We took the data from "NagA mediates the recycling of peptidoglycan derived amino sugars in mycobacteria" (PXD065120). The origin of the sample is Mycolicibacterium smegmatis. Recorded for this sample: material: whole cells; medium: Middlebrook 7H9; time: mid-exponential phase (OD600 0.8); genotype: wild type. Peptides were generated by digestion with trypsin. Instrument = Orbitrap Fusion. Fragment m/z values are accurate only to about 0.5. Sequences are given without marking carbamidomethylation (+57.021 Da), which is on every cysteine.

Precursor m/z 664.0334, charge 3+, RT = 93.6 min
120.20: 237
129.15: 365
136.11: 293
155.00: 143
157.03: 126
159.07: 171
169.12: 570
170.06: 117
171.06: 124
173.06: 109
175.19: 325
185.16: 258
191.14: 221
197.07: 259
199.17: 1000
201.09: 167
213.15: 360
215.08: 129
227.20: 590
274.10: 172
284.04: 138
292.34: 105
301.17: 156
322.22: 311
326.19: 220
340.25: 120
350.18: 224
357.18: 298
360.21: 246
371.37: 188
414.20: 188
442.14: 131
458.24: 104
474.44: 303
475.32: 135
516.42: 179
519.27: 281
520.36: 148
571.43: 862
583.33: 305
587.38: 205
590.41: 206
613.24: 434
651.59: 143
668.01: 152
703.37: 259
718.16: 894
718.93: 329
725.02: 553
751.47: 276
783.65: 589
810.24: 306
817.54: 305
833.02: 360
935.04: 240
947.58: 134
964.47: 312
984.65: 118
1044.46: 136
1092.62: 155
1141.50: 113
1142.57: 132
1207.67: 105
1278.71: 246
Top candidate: LIVTDGIADKFTEALVER
Probability: 0.99
PTMs: none | Formula: C89H148N22O29 | Monoisotopic mass: 1989.0783 Da | Explained intensity: 37% | Bond coverage: 11 of 17 | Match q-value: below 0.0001 | Precursor neutral mass: 1989.078 Da | Order taken from the database: T4-D5, G6-I7, T12-E13, L15-E17
Peak assignments:
m/z 175.19: y1
m/z 516.42: y4
m/z 587.38: y5
m/z 817.54: y7
m/z 964.47: y8
m/z 1092.62: y9
m/z 1207.67: y10
m/z 1278.71: y11
m/z 725.02: y13^2
m/z 833.02: y15^2
m/z 227.20: b2
m/z 326.19: b3
m/z 783.65: b8
m/z 947.58: y8-17
m/z 199.17: a2
m/z 571.43: a6
m/z 120.20: imm. F